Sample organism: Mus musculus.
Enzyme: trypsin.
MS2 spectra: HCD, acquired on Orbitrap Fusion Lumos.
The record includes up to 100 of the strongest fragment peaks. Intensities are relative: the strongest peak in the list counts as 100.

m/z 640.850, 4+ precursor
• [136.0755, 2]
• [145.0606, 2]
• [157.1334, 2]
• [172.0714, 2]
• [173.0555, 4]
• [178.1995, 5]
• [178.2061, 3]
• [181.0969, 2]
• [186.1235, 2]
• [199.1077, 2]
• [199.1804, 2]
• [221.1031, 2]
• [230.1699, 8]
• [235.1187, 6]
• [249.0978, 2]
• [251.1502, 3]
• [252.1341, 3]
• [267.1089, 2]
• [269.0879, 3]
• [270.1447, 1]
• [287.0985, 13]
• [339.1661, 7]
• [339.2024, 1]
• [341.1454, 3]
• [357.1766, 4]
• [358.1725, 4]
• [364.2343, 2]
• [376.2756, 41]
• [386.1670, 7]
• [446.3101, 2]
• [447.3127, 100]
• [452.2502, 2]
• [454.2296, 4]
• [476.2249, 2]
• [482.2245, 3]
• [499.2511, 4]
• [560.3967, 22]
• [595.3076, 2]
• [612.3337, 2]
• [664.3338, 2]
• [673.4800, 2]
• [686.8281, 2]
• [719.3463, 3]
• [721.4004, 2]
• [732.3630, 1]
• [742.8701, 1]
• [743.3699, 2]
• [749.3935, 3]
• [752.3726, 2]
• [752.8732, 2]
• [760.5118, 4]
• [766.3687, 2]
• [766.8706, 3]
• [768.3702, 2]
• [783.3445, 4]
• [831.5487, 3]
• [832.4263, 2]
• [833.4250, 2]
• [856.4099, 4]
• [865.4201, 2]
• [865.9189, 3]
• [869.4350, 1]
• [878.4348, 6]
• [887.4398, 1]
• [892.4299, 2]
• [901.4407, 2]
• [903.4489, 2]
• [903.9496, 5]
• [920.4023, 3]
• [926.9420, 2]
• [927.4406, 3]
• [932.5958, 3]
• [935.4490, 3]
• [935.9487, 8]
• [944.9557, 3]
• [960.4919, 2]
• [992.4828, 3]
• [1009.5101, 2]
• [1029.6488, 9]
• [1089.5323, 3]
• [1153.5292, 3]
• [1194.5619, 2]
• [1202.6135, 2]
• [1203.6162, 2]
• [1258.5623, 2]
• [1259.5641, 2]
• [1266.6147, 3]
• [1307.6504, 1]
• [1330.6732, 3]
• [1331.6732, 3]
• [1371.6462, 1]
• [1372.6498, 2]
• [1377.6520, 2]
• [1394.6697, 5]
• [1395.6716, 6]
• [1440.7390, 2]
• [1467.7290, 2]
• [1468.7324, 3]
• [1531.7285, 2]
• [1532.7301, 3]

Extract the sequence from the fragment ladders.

Precursor m/z 640.850 at 4+ works out to 2559.371 Da neutral mass.

y series, reading in from the C-terminus, initial value water plus a proton (19.018):
y1 376.2756: +357.2578 = K(+229.16)
y2 447.3127: +71.0371 = A
y3 560.3967: +113.0840 = L/I
y4 673.4800: +113.0833 = L/I
y5 760.5118: +87.0318 = S
y6 831.5487: +71.0369 = A
y7 932.5958: +101.0471 = T
y8 1029.6488: +97.0530 = P
From the final y ion to the full peptide (MH+): 1530.73 = unidentified residues

b series from the N-terminal end, starting value H+ (1.007):
b2 173.0555: +172.0482 = possibly D + G
b3 287.0985: +114.0430 = N
b4 386.1670: +99.0685 = V
b5 499.2511: +113.0841 = L/I
b6 612.3337: +113.0826 = L/I
b7 749.3935: +137.0598 = H
b8 878.4348: +129.0413 = E
b10 1153.5292: +275.0944 = possibly M(+15.99) + Q
b11 1266.6147: +113.0855 = L/I
b12 1394.6697: +128.0550 = Q
b13 1531.7285: +137.0588 = H

From these steps alone: {172.0482}NVLLHE{275.0944}LQHPTASLLAK(tmt). Leu and Ile weigh the same, so both are written L.

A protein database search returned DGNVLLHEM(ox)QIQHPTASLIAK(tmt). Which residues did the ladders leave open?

- DG: calculated 172.048, observed 172.0482
- M(ox)Q: calculated 275.094, observed 275.0944
Calculated mass 2559.368 Da; observed 2559.371 Da.

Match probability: 98%
Peak identities: {"y1+": 376.28, "y2+": 447.31, "y3+": 560.40, "y4+": 673.48, "y5+": 760.51, "y6+": 831.55, "y7+": 932.60, "y8+": 1029.65, "b2+": 173.06, "b3+": 287.10, "b4+": 386.17, "b5+": 499.25, "b6+": 612.33, "b7+": 749.39, "b8+": 878.43, "b10+": 1153.53, "b11+": 1266.61, "b12+": 1394.67, "b13+": 1531.73, "b13++": 766.37, "b15++": 865.42, "b3-H2O+": 269.09, "b5-NH3+": 482.22, "b6-NH3+": 595.31, "b7-NH3+": 732.36, "b10-CH4SO+": 1089.53, "b11-CH4SO+": 1202.61, "b12-CH4SO+": 1330.67, "b12-NH3+": 1377.65, "b13-CH4SO+": 1467.73, "b15-H2O++": 856.41, "b16-NH3++": 892.43, "b17-H2O++": 935.45, "b17-NH3++": 935.95, "b18-NH3++": 992.48, "a2+": 145.06, "a4+": 358.17, "a7+": 721.40, "int(GN)": 172.07, "int(PT-H2O)": 181.10, "int(PT)": 199.11, "int(HP)": 235.12, "int(HE-H2O)": 249.10, "int(LH)": 251.15, "int(PTA-H2O)": 252.13, "int(HE)": 267.11, "int(PTA)": 270.14, "int(PTAS)": 357.18, "int(LLH)": 364.23, "whole tag": 230.17, "b13++ 13C": 766.87, "b15++ 13C": 865.92, "b11-CH4SO+ 13C": 1203.62, "b12-CH4SO+ 13C": 1331.67, "b12+ 13C": 1395.67, "b13-CH4SO+ 13C": 1468.73, "b13+ 13C": 1532.73}